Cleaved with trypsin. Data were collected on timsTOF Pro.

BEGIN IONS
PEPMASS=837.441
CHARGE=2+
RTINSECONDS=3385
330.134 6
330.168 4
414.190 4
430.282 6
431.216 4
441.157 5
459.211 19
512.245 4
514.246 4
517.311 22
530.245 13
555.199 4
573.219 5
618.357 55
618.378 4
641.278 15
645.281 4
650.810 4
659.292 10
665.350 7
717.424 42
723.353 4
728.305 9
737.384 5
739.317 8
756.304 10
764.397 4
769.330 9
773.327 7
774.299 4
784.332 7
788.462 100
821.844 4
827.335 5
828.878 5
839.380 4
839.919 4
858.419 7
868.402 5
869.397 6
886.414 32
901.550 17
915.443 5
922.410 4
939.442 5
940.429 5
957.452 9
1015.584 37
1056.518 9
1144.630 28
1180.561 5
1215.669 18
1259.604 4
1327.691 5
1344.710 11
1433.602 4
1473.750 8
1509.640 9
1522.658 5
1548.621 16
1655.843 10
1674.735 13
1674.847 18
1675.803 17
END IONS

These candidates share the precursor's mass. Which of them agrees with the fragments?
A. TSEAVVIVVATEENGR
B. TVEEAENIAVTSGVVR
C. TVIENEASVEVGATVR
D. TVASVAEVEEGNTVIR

Best fit: B

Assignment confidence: high, 99%
Matched peaks:
b3 330.168
y4 430.282
a4 431.216
b4 459.211
y5 517.311
b5 530.245
y6 618.357
b6-H2O 641.278
b6 659.292
y7 717.424
y14^2 737.384
b7-NH3 756.304
b7 773.327
y8 788.462
a8 858.419
b8-H2O 868.402
b8-NH3 869.397
b8 886.414
y9 901.550
b9-H2O 939.442
b9-NH3 940.429
b9 957.452
y10 1015.584
b10 1056.518
y11 1144.630
y12 1215.669
y13-NH3 1327.691
y13 1344.710
y14 1473.750